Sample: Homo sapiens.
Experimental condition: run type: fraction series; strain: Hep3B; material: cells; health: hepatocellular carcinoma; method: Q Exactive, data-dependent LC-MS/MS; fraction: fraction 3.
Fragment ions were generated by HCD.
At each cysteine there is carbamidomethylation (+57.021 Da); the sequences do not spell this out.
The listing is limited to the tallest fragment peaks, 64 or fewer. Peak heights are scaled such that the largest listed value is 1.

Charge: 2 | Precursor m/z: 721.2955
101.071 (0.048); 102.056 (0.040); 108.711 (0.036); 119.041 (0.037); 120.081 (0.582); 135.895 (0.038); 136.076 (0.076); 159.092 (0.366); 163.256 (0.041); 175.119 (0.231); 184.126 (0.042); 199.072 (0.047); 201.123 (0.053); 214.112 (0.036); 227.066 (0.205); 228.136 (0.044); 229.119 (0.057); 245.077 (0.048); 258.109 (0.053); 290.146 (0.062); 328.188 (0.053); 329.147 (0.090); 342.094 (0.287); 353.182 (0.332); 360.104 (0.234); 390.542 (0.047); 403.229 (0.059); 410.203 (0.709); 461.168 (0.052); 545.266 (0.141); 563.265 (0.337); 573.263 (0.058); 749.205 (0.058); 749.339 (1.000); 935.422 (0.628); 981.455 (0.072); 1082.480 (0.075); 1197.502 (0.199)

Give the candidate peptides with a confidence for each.
EDDFWWCIDR
Est. probability: 99%

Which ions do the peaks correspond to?
749.339 (y(5)) | 935.422 (y(6)) | 120.081 (imm. F) | 159.092 (imm. W) | 563.265 (y(4)) | 342.094 (b(3)-H2O) | 360.104 (b(3)) | 175.119 (y(1)) | 227.066 (b(2)-H2O) | 1197.502 (y(8)) | 1082.480 (y(7)) | 290.146 (y(2)) | 403.229 (y(3)) | 229.119 (int ID) | 201.123 (int ID-CO) | 245.077 (b(2)) | 102.056 (a(1))

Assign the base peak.
m/z 749.339 is assigned as y(5), that is, the last 5 residues (WCIDR), charge 1+.

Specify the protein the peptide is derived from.
S-adenosylhomocysteine hydrolase-like protein 1 (AHCYL1, O43865), residues 205 to 214; number of other genes with the same peptide: 1.

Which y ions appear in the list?
y1, y2, y3, y4, y5, y6, y7 and y8.

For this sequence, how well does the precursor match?
A theoretical m/z of 721.2957 puts the error at -0.3 ppm.